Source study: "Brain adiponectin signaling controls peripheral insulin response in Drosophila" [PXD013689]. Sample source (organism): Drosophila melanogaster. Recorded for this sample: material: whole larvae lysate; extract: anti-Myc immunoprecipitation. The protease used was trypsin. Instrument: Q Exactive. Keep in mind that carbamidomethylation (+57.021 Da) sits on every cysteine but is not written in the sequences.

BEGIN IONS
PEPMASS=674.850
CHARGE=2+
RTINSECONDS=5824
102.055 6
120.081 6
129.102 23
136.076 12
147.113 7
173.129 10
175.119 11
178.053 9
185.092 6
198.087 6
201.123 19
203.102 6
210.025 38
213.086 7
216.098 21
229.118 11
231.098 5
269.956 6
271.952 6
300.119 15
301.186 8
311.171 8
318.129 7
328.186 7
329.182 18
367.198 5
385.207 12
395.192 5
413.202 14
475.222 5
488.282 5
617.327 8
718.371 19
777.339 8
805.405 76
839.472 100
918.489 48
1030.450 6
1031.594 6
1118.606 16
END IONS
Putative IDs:
- ETSLLSTEELAR (prob. 99%)
PTMs: none; Chemical formula: C56H97N15O23; Share of listed intensity explained: 40%; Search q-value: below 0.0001; Protein: Short stop, isoform H (shot, A1Z9J3); Order not fixed by the main ion series: E1-T2, E9-A11
Fragment matches: 102.055 a_1+, 175.119 y_1+, 203.102 a_2+, 213.086 b_2-H2O+, 231.098 b_2+, 300.119 b_3-H2O+, 318.129 b_3+, 413.202 b_4-H2O+, 488.282 y_4+, 617.327 y_5+, 718.371 y_6+, 805.405 y_7+, 918.489 y_8+, 1118.606 y_10+